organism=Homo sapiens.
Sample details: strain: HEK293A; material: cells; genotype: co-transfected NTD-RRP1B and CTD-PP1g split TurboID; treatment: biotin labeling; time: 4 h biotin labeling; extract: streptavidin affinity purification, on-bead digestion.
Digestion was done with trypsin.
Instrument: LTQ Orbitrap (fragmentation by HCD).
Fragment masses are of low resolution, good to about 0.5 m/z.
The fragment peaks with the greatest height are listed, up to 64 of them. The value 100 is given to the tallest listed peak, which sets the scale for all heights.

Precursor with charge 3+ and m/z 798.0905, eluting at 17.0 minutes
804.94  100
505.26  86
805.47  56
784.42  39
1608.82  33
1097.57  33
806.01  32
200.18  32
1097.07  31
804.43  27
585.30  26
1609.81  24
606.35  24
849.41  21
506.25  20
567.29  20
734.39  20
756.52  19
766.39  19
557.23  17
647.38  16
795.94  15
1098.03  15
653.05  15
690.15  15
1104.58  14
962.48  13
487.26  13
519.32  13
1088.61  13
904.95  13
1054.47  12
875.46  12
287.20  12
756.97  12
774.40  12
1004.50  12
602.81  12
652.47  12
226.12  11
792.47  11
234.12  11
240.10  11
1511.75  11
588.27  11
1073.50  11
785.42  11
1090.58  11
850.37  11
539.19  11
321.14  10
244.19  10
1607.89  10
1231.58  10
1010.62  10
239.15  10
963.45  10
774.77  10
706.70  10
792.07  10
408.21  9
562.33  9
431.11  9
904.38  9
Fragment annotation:
m/z 234.12: y2
m/z 321.14: y3
m/z 408.21: y4
m/z 505.26: y5
m/z 606.35: y6
m/z 734.39: y7
m/z 849.41: y8
m/z 962.48: y9
m/z 1090.58: y10
m/z 1511.75: y15
m/z 756.52: y15 2+
m/z 1608.82: y16
m/z 804.94: y16 2+
m/z 1097.07: y22 2+
m/z 200.18: b2
m/z 287.20: b3
m/z 647.38: b7
m/z 784.42: b8
m/z 567.29: b12 2+
m/z 487.26: y5-H2O
m/z 588.27: y6-H2O
m/z 795.94: y16-H2O 2+
m/z 766.39: b8-H2O
m/z 792.47: prec-H2O 3+
m/z 506.25: y5 isotope
m/z 785.42: b8 isotope
m/z 850.37: y8 isotope
m/z 963.45: y9 isotope
m/z 1609.81: y16 isotope
What it could be:
- AKSSTATHPPGPAVQLN(deam)KTPSSSK [high]
Mods: deamidation on N17; Formula: C102H170N30O36; Theoretical neutral mass: 2391.2394 Da; Mass error: +4.3 ppm; Share of listed intensity explained: 56%; Cleavages seen: 15 of 23; Organism: Homo sapiens; Observed mass: 2391.250 Da